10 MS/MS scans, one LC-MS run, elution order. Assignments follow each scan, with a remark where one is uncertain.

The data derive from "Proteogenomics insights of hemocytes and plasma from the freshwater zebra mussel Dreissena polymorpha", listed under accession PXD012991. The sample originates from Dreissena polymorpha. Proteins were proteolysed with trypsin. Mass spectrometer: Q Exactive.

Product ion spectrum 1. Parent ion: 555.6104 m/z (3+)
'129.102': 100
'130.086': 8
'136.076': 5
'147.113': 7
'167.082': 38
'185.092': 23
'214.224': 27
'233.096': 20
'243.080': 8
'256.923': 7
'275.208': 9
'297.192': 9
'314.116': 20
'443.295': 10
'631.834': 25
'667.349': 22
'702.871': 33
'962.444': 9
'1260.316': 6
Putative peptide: EMAAYRGGGGGGASPAKK
How sure: strong
Other contenders: none close
Chemical formula: C69H113N23O23S
Precursor mass error: -0.4 ppm
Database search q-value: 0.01
Species: Dreissena polymorpha
Peak assignments:
'129.102': 100 y1-H2O
'130.086': 8 y1-NH3
'136.076': 5 immonium Y
'147.113': 7 y1
'167.082': 38 int SP-H2O
'185.092': 23 int SP
'214.224': 27 ?
'233.096': 20 a2
'243.080': 8 b2-H2O
'256.923': 7 ?
'275.208': 9 y2
'297.192': 9 int PAK
'314.116': 20 b3-H2O
'443.295': 10 y4
'631.834': 25 y14 2+
'667.349': 22 y15 2+
'702.871': 33 y16 2+
'962.444': 9 ?
'1260.316': 6 ?

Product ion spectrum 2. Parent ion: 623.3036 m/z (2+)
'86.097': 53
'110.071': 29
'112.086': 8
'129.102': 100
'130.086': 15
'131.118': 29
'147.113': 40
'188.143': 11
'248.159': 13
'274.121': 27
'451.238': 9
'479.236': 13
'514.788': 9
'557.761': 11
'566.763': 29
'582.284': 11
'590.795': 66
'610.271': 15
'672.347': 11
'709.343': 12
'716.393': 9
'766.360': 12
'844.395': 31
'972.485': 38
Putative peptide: IC[Carbamidomethyl]KGDHWTTK
How sure: strong
Other contenders: none close
Chemical formula: C54H84N16O16S
Precursor mass error: -3.6 ppm
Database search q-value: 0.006
Peak assignments:
'86.097': 53 immonium L/I
'110.071': 29 immonium H
'112.086': 8 ?
'129.102': 100 y1-H2O
'130.086': 15 y1-NH3
'131.118': 29 ?
'147.113': 40 y1
'188.143': 11 ?
'248.159': 13 y2
'274.121': 27 b2
'451.238': 9 ?
'479.236': 13 ?
'514.788': 9 ?
'557.761': 11 y9-H2O 2+
'566.763': 29 y9 2+
'582.284': 11 ?
'590.795': 66 ?
'610.271': 15 ?
'672.347': 11 y5
'709.343': 12 ?
'716.393': 9 ?
'766.360': 12 ?
'844.395': 31 y7
'972.485': 38 y8

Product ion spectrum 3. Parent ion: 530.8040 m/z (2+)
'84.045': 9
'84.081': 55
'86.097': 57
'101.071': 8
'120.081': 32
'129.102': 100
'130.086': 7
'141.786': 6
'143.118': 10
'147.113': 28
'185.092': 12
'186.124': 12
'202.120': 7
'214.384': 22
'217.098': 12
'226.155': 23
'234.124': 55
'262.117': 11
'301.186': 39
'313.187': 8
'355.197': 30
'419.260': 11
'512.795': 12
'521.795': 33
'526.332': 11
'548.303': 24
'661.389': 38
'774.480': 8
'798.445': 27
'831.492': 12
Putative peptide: QTGIIESGKK
How sure: very strong
Other contenders: none close
Chemical formula: C45H81N13O16
Precursor mass error: +1.0 ppm
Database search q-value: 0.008
Species: Dreissena polymorpha
Peak assignments:
'84.045': 9 immonium E-H2O
'84.081': 55 immonium K-NH3
'86.097': 57 immonium L/I
'101.071': 8 a1
'120.081': 32 ?
'129.102': 100 y1-H2O
'130.086': 7 y1-NH3
'141.786': 6 ?
'143.118': 10 ?
'147.113': 28 y1
'185.092': 12 ?
'186.124': 12 ?
'202.120': 7 a2
'214.384': 22 ?
'217.098': 12 ?
'226.155': 23 ?
'234.124': 55 ?
'262.117': 11 ?
'301.186': 39 ?
'313.187': 8 ?
'355.197': 30 ?
'419.260': 11 y4
'512.795': 12 ?
'521.795': 33 precursor-H2O 2+
'526.332': 11 ?
'548.303': 24 y5
'661.389': 38 y6
'774.480': 8 ?
'798.445': 27 ?
'831.492': 12 y8

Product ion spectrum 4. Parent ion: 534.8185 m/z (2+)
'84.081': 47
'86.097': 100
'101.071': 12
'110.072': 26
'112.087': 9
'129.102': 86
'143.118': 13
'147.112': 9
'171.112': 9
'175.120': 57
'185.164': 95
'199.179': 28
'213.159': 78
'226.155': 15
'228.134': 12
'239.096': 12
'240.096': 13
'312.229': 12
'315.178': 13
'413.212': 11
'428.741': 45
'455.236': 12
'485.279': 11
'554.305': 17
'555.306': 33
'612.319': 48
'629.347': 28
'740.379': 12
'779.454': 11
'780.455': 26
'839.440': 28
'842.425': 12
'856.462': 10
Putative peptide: no peptide assigned

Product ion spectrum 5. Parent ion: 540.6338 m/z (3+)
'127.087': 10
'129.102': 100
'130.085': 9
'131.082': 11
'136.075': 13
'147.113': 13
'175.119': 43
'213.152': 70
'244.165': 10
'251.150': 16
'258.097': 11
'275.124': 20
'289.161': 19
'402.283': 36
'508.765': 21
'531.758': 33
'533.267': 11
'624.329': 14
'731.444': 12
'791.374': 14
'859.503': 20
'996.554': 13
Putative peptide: HHVLHHQTLDKVR
How sure: strong
Other contenders: none close
Chemical formula: C71H114N26O18
Precursor mass error: -0.5 ppm
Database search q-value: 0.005
Species: Dreissena polymorpha
Peak assignments:
'127.087': 10 ?
'129.102': 100 ?
'130.085': 9 ?
'131.082': 11 ?
'136.075': 13 ?
'147.113': 13 ?
'175.119': 43 y1
'213.152': 70 ?
'244.165': 10 ?
'251.150': 16 ?
'258.097': 11 ?
'275.124': 20 b2
'289.161': 19 ?
'402.283': 36 y3
'508.765': 21 ?
'531.758': 33 ?
'533.267': 11 ?
'624.329': 14 b5
'731.444': 12 y6
'791.374': 14 ?
'859.503': 20 y7
'996.554': 13 y8

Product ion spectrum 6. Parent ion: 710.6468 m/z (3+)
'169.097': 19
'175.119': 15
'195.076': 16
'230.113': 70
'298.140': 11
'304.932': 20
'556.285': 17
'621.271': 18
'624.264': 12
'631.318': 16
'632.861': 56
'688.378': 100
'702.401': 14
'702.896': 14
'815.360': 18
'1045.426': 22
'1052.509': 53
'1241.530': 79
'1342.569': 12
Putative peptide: TQPAESSSTPVDDGSDSGHQK
How sure: strong
Other contenders: none close
Chemical formula: C84H132N26O39
Precursor mass error: +1.9 ppm
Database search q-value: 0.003
Species: Dreissena polymorpha
Peak assignments:
'169.097': 19 int PA
'175.119': 15 ?
'195.076': 16 ?
'230.113': 70 b2
'298.140': 11 int PAE
'304.932': 20 ?
'556.285': 17 y5
'621.271': 18 y12 2+
'624.264': 12 ?
'631.318': 16 ?
'632.861': 56 ?
'688.378': 100 ?
'702.401': 14 ?
'702.896': 14 ?
'815.360': 18 y8
'1045.426': 22 y10
'1052.509': 53 ?
'1241.530': 79 y12
'1342.569': 12 y13

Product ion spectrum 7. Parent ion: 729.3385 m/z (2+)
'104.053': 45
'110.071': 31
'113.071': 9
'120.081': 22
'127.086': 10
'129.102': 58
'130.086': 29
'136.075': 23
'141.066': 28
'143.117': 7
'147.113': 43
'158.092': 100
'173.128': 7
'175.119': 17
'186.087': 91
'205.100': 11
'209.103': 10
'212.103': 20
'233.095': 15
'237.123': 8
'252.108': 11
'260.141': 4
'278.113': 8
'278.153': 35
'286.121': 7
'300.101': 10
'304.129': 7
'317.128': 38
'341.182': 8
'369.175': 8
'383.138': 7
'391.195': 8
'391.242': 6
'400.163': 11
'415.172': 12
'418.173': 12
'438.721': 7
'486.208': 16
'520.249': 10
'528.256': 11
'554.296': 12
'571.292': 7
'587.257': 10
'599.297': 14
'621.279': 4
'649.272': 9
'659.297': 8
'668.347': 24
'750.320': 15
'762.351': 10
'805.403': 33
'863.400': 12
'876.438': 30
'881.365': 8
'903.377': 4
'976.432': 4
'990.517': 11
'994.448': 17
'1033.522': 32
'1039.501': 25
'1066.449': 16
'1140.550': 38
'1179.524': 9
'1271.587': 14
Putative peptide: no confident match
Several fragments fit a peptide of similar m/z: NAMTYAHNYLMK [z=2] - y1 at 147.113 | b2 at 186.087 | y2 at 278.153 | b3 at 317.128 | b4 at 418.173 | y5 at 668.347 | y6 at 805.403 | y7 at 876.438 | b8 at 903.377 | y8 at 1039.501 | y9 at 1140.550 | b10 at 1179.524 | y10 at 1271.587

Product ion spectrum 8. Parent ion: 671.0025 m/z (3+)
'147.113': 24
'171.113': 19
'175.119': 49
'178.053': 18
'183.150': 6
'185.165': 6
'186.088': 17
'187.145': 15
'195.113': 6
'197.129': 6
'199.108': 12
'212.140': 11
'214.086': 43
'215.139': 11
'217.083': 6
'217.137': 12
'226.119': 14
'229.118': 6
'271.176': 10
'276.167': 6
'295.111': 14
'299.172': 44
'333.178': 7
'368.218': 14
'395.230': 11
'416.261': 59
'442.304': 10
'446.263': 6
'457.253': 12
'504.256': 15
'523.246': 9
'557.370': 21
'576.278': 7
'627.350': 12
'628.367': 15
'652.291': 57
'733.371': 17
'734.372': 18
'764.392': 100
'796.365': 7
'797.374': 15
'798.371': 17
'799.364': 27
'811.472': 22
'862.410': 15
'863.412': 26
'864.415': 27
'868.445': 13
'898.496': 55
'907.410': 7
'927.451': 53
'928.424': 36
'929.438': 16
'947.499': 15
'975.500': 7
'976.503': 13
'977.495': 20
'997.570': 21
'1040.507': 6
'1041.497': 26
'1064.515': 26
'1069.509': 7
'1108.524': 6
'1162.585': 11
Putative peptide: M[Oxidation]KSEIGTALHYPSYLER
How sure: moderate
Other contenders: none close
Peak assignments:
'147.113': 24 ?
'171.113': 19 ?
'175.119': 49 y1
'178.053': 18 ?
'183.150': 6 ?
'185.165': 6 ?
'186.088': 17 ?
'187.145': 15 ?
'195.113': 6 ?
'197.129': 6 ?
'199.108': 12 ?
'212.140': 11 b2-CH4SO
'214.086': 43 ?
'215.139': 11 ?
'217.083': 6 ?
'217.137': 12 ?
'226.119': 14 ?
'229.118': 6 ?
'271.176': 10 ?
'276.167': 6 ?
'295.111': 14 ?
'299.172': 44 b3-CH4SO
'333.178': 7 ?
'368.218': 14 ?
'395.230': 11 ?
'416.261': 59 ?
'442.304': 10 ?
'446.263': 6 ?
'457.253': 12 ?
'504.256': 15 ?
'523.246': 9 ?
'557.370': 21 ?
'576.278': 7 ?
'627.350': 12 ?
'628.367': 15 ?
'652.291': 57 ?
'733.371': 17 ?
'734.372': 18 ?
'764.392': 100 y6
'796.365': 7 ?
'797.374': 15 ?
'798.371': 17 ?
'799.364': 27 ?
'811.472': 22 ?
'862.410': 15 ?
'863.412': 26 ?
'864.415': 27 ?
'868.445': 13 y15 2+
'898.496': 55 ?
'907.410': 7 ?
'927.451': 53 y7
'928.424': 36 ?
'929.438': 16 ?
'947.499': 15 b9
'975.500': 7 ?
'976.503': 13 ?
'977.495': 20 ?
'997.570': 21 ?
'1040.507': 6 ?
'1041.497': 26 ?
'1064.515': 26 y8
'1069.509': 7 ?
'1108.524': 6 ?
'1162.585': 11 ?

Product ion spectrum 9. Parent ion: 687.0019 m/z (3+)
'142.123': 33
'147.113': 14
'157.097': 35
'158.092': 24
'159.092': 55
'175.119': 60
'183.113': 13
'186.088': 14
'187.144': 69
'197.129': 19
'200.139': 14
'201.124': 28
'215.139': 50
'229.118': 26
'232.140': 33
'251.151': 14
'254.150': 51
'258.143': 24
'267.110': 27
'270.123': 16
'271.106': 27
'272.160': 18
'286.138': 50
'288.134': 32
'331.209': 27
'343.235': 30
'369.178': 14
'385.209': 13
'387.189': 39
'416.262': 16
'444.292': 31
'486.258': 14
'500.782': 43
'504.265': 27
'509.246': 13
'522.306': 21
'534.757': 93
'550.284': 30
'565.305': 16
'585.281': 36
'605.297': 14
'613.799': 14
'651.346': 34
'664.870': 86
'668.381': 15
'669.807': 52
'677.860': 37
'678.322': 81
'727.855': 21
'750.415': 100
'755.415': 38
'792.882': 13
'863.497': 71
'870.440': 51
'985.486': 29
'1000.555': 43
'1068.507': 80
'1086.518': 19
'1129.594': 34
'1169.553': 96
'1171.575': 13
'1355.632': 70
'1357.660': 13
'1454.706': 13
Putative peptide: unknown

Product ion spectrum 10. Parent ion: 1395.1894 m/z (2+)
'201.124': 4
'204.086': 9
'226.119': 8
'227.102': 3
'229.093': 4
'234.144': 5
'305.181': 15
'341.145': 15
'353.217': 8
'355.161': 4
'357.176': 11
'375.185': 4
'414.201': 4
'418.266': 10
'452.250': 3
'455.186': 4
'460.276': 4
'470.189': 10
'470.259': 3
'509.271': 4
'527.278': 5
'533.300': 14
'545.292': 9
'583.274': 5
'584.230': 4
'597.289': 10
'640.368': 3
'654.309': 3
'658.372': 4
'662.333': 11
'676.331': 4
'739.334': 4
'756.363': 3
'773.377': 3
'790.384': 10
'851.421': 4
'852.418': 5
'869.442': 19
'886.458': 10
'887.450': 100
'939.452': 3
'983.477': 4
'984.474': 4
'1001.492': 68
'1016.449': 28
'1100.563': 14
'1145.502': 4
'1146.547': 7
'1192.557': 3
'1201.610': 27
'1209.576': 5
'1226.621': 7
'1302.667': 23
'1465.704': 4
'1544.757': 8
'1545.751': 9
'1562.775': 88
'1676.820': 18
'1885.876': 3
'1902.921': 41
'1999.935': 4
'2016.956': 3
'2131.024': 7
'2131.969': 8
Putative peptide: no reliable match